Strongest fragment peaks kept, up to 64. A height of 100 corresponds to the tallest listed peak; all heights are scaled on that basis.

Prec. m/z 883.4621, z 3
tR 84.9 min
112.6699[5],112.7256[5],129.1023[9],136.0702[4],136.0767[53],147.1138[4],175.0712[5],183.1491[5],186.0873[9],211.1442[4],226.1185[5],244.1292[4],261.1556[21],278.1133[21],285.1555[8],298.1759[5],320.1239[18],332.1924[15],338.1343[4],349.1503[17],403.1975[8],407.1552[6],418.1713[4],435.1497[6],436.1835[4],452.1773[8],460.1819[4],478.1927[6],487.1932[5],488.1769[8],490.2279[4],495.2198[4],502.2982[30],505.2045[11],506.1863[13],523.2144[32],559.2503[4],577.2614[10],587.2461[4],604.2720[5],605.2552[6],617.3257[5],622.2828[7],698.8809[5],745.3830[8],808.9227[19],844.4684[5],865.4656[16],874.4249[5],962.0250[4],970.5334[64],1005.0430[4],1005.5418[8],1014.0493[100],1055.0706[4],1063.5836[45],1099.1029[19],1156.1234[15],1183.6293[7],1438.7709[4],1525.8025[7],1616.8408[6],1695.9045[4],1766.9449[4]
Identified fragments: y1 (147.1138) | y2 (261.1556) | y3 (332.1924) | y5 (502.2982) | y6 (617.3257) | y8 (745.3830) | y9 (874.4249) | y12 (1183.6293) | y14^2 (698.8809) | y16 (1616.8408) | y16^2 (808.9227) | y17^2 (865.4656) | y19^2 (970.5334) | y20^2 (1014.0493) | y21^2 (1063.5836) | y22^2 (1099.1029) | y23^2 (1156.1234) | b2 (175.0712) | b3 (338.1343) | b4 (452.1773) | b5 (523.2144) | b6 (622.2828) | y1-H2O (129.1023) | y2-NH3 (244.1292) | y19-NH3^2 (962.0250) | y20-H2O^2 (1005.0430) | y20-NH3^2 (1005.5418) | y21-NH3^2 (1055.0706) | b3-H2O (320.1239) | b4-NH3 (435.1497) | b5-H2O (505.2045) | b5-NH3 (506.1863) | b6-H2O (604.2720) | b6-NH3 (605.2552) | a5 (495.2198) | int. PI-CO (183.1491) | int. NA (186.0873) | int. PI (211.1442) | int. YN (278.1133) | int. NAV (285.1555) | int. SPI (298.1759) | int. YNA (349.1503) | int. SYNA (436.1835) | imm. Y (136.0767)
Candidate sequences:
1. SSYNAVSPILGYGRPVIEGADGLANK (prob. 99%)
Modified residues: none | Elemental formula: C117H186N32O38 | Monoisotopic mass: 2647.3606 Da | Precursor error: +1.5 ppm | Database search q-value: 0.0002 | Precursor neutral mass: 2647.364 Da | Residues whose order the peaks leave open: P8-I9, G11-Y12, G13-R14, P15-I17, G19-A20, G22-L23

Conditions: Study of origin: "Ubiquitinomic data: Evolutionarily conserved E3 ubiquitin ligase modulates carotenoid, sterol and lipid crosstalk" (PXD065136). This one is from Phaffia rhodozyma. Experimental condition: strain: CBS 6938; genotype: wild type; material: cells; time: 12 h culture; extract: K-ε-GG ubiquitin remnant peptide enrichment. The peptides result from digestion with trypsin. The measurements used Q Exactive HF-X as the mass spectrometer and HCD for fragmentation.